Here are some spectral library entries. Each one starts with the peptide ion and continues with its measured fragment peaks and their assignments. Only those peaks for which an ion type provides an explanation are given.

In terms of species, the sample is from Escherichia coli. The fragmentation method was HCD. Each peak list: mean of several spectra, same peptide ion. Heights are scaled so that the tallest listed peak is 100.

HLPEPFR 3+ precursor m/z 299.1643
70.066,100 = imm P | 110.072,91 = imm H | 102.055,60 = imm E | 251.150,49 = b2 | 175.119,31 = y1 | 223.156,31 = a2
419.241,27 = y3 | 84.045,24 = imm E-H2O | 322.188,24 = y2 | 120.081,19 = imm F | 210.124,10 = y3++ | 86.097,10 = imm L/I
530.273,8 = y4-H2O | 305.161,6 = y2-NH3 | 158.093,6 = y1-NH3 | 217.134,5 = internal PF-CO | 330.193,4 = b3-H2O | 402.213,3 = y3-NH3
245.129,2 = internal PF | 112.088,2 = imm R-NH3 | 477.245,2 = b4 | 401.229,2 = y3-H2O | 174.605,1 = b3++ | 157.109,1 = y1-H2O
459.236,1 = b4-H2O | 348.203,1 = b3
Match confidence: 0.98

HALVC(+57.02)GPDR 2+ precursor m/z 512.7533
209.104,100 = b2 | 816.404,85 = y7 | 887.441,70 = y8 | 181.109,54 = a2 | 175.119,41 = y1 | 304.177,36 = b3-H2O
185.165,36 = internal LV-CO | 703.320,34 = y6 | 604.251,23 = y5 | 322.187,15 = b3 | 444.220,12 = y4 | 587.226,11 = y5-NH3
427.194,9 = y4-NH3 | 503.748,8 = precursor-H2O++ | 370.172,7 = y3-NH3 | 421.257,6 = b4 | 213.160,6 = internal LV | 158.093,4 = y1-NH3
Match confidence: 0.99

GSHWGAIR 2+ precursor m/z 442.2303
602.340,100 = y5 | 110.072,72 = imm H | 416.260,66 = y4 | 370.203,36 = y6++ | 282.119,30 = b3 | 175.119,24 = y1
264.109,17 = b3-H2O | 296.150,8 = internal HW-CO | 324.145,7 = internal HW | 225.098,7 = internal SH | 159.091,6 = imm W | 739.398,6 = y6
585.312,5 = y5-NH3 | 271.176,5 = y2-NH3 | 158.092,5 = y1-NH3 | 440.203,4 = a4 | 433.222,4 = precursor-H2O++ | 315.144,4 = internal WGA
413.719,4 = y7++ | 359.240,4 = y3 | 254.124,3 = a3 | 399.234,3 = y4-NH3 | 596.253,3 = b6 | 288.202,3 = y2
117.066,3 = a2 | 242.150,3 = internal GAI | 468.198,3 = b4 | 145.061,2 = b2 | 414.227,2 = y7++ iso1 | 112.087,2 = imm R-NH3
Match confidence: 0.99

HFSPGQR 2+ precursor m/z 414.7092
110.072,100 = imm H | 544.284,65 = y5 | 691.352,57 = y6 | 285.135,40 = b2 | 257.140,37 = a2 | 457.252,21 = y4
120.081,16 = imm F | 175.119,16 = y1 | 405.704,8 = precursor-H2O++ | 440.225,6 = y4-NH3 | 526.270,6 = y5-H2O | 527.258,5 = y5-NH3
372.166,5 = b3 | 673.338,3 = y6-H2O | 283.140,3 = internal PGQ
Match confidence: 0.99